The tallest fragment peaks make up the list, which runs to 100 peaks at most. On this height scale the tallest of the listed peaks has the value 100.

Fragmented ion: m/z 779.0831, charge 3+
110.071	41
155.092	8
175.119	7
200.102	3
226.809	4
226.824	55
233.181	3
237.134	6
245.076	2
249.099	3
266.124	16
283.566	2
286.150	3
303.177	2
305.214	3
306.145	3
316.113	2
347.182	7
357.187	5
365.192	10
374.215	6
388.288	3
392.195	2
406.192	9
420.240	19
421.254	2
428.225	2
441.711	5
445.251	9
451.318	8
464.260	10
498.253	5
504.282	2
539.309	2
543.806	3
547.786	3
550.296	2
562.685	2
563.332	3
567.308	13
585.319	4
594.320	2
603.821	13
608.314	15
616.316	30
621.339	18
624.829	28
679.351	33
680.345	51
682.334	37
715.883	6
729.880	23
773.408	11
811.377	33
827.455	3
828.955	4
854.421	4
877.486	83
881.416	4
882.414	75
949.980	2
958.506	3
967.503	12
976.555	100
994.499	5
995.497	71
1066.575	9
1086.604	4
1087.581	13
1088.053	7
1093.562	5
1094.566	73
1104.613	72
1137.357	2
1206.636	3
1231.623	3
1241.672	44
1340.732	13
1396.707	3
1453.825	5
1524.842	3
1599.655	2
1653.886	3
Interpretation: [+304.2071]-DFN[+0.9840]EALVHQVVVAYAAGAR (confident)
PTMs: a TMTpro tag on the N-terminus and deamidation on N3; Monoisotopic mass: 2334.2293 Da; Precursor error: -0.8 ppm; Bond coverage: 16 of 18; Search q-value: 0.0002
Fragment ions: 110.071 imm. H, 175.119 y1, 200.102 internal AAG, 237.134 internal VH, 245.076 internal N[+0.9840]E, 266.124 internal HQ, 286.150 y3-NH3, 303.177 y3, 305.214 whole tag, 306.145 internal AYA, 316.113 internal N[+0.9840]EA, 357.187 y4-NH3, 365.192 internal VHQ, 374.215 y4, 420.240 b1, 421.254 internal ALVH, 428.225 y5-NH3, 445.251 y5, 464.260 internal VHQV, 539.309 a2, 567.308 b2, 608.314 y6, 616.316 b8(2+), 621.339 y12(2+), 679.351 y7, 680.345 b9(2+), 682.334 b3, 729.880 b10(2+), 773.408 precursor-NH3(3+), 811.377 b4, 827.455 y16(2+), 828.955 b12(2+), 854.421 a5, 877.486 y9, 882.414 b5, 958.506 y18(2+), 967.503 a6, 976.555 y10, 995.497 b6, 1066.575 a7, 1087.581 y11-NH3, 1094.566 b7, 1104.613 y11, 1231.623 b8, 1241.672 y12, 1340.732 y13, 1453.825 y14

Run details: Enzyme used for proteolysis: trypsin. Instrument | Orbitrap Fusion Lumos.